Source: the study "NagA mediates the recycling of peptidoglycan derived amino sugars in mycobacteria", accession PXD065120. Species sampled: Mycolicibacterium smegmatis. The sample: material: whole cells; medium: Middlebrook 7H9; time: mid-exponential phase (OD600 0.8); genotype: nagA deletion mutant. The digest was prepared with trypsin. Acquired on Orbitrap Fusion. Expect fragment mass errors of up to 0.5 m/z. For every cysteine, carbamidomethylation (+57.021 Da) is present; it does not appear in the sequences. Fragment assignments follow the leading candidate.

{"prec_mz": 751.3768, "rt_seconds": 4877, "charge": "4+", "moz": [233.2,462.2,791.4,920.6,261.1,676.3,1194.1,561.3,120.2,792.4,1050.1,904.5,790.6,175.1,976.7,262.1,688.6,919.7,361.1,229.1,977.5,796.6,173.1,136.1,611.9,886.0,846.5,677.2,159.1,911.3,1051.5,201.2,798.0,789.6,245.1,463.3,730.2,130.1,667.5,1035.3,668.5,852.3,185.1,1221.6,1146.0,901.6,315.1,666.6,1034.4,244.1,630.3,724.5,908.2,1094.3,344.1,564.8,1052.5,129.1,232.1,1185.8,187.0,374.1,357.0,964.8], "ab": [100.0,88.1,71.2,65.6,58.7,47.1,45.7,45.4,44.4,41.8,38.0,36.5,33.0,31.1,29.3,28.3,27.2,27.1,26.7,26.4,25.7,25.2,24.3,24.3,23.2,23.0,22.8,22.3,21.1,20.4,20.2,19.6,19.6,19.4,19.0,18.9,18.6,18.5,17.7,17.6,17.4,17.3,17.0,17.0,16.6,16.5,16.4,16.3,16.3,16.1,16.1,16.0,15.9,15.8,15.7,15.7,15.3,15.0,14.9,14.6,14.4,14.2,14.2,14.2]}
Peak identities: 120.2 F immonium | 175.1 y1+ | 233.2 a2+ | 245.1 y2-NH3+ or b4++ | 261.1 b2+ | 262.1 y2+ | 344.1 y3-NH3+ | 361.1 y3+ | 374.1 b3+ | 462.2 y4+ | 463.3 y4+ isotope | 561.3 y5+ | 667.5 y18+++ | 676.3 y6+ | 677.2 y6+ isotope | 730.2 y20+++ | 791.4 y7+ | 792.4 y7+ isotope | 904.5 y8+ | 964.8 y17++ | 976.7 b18++ | 1050.1 b19++ | 1051.5 y9+ | 1052.5 y9+ isotope | 1221.6 b22++
Peptide call: FLLDQPTTSAGRHPDSDIFLDDVTVSR
Chance of being right: 0.99
Mods: none
Elemental formula: C131H204N36O45
Explained intensity: 51%
Protein match: Glycogen accumulation regulator GarA (garA, A0QYG2)
Precursor neutral mass: 3001.478 Da
Residues whose order the peaks leave open: F1-L2, D4-T7, T8-S9, G11-I18